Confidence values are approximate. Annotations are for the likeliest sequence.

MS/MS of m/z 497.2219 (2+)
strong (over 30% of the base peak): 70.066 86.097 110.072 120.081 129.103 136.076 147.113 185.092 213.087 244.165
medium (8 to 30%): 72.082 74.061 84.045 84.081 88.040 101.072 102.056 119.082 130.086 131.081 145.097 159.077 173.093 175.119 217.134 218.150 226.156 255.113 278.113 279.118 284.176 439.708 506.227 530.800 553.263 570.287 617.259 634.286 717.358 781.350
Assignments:
70.066	Imm-P
84.045	Imm-Q-NH3
84.081	Imm-K-NH3
88.040	a1+
101.072	Imm-Q
120.081	Imm-F
129.103	y1-H2O+
130.086	y1-NH3+
147.113	y1+
185.092	a2+
213.087	b2+
226.156	y2-H2O+
244.165	y2+
439.708	y7++
506.227	y4+
570.287	y5-CH4SO+
617.259	y5-NH3+
634.286	y5+
717.358	y6-CH4SO+
781.350	y6+
Candidate: DPFQDM[Oxidation]PK
Confidence in the match: 99%
Modified residues: oxidation on M6; Precursor error: +1.9 ppm; Matched intensity: 59%; Precursor neutral mass: 992.429 Da; Residues the ladder does not order: D5-M6

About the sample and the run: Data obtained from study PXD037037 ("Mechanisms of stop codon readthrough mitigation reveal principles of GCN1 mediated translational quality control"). Species listed for the study: Caenorhabditis elegans and Homo sapiens. The proteins were cleaved with trypsin. The fragmentation method was HCD, and the measurements were made on Q Exactive HF.